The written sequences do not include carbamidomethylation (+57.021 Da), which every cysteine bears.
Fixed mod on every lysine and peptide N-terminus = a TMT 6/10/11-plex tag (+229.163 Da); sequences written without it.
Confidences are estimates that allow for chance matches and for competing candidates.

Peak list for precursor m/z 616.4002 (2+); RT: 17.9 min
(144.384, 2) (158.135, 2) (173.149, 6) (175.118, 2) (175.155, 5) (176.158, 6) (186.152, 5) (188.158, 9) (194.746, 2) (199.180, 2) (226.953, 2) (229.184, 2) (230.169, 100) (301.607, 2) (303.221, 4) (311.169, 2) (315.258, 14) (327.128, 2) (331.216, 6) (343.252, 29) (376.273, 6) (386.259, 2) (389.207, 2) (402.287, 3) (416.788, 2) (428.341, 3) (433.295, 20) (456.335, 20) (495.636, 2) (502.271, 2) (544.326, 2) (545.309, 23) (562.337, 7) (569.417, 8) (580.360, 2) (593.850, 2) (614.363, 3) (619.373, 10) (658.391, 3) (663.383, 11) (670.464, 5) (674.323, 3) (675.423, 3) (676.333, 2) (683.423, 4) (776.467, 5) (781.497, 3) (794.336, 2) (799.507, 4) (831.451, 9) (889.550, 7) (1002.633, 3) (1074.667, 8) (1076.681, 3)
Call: LILTEGK
Certainty: 0.99
Runners-up: n/a
Modifications: only the fixed ones
Molecular formula: C51[13C]8H104N10[15N]2O15
Theoretical neutral mass: 1230.7953 Da
Bond coverage: 6 of 6
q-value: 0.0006
Residues whose order the peaks leave open: none
Annotation: 230.169 (whole tag), 315.258 (a1), 343.252 (b1), 376.273 (y1), 428.341 (a2), 433.295 (y2), 456.335 (b2), 544.326 (y3-H2O), 545.309 (y3-NH3), 562.337 (y3), 569.417 (b3), 663.383 (y4), 670.464 (b4), 776.467 (y5), 781.497 (b5-H2O), 799.507 (b5), 889.550 (y6)

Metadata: Protease used: trypsin. Acquired with HCD fragmentation.